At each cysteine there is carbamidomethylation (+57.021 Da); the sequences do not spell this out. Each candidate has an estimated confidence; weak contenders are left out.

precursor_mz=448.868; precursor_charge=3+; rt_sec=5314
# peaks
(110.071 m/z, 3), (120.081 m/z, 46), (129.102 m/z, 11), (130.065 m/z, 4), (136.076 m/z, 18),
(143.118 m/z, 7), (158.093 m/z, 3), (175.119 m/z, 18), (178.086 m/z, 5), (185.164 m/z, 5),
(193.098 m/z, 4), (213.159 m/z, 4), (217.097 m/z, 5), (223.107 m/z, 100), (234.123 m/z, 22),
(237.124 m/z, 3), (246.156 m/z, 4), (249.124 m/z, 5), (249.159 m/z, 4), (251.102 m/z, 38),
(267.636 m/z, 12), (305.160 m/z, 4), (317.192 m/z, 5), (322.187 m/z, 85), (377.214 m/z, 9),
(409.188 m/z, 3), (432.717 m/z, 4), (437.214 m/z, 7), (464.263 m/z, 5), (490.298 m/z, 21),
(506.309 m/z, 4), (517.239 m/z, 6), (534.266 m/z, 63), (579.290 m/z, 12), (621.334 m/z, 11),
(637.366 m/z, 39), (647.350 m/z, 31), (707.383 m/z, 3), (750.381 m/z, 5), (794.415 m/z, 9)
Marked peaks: 175.119 y1; 246.156 y2; 317.192 y3; 464.263 y4; 579.290 y5; 707.383 y6; 158.093 y1-NH3; 120.081 immonium F
Best hit: EDDMFKDFAAR
Conf.: 90%
Modified residues: none
Explained intensity: 15%
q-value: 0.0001
From protein: Liprin-beta-1 (Ppfibp1, Q8C8U0)
Species: Mus musculus
Measured neutral mass: 1343.582 Da
Residues the ladder does not order: E1-F5
Probable second peptide in the scan: NFFLTTR, charge 2, m/z 449.74; its peaks: 377.214 y3; 409.188 b3; 490.298 y4; 637.366 y5

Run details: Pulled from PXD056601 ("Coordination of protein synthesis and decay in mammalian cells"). Sample origin: Mus musculus. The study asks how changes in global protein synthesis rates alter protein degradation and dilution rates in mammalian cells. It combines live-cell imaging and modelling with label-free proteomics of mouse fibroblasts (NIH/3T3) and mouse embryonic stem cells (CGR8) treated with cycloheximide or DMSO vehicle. The digestion used trypsin. Which instrument and fragmentation? Orbitrap Exploris 480 and HCD.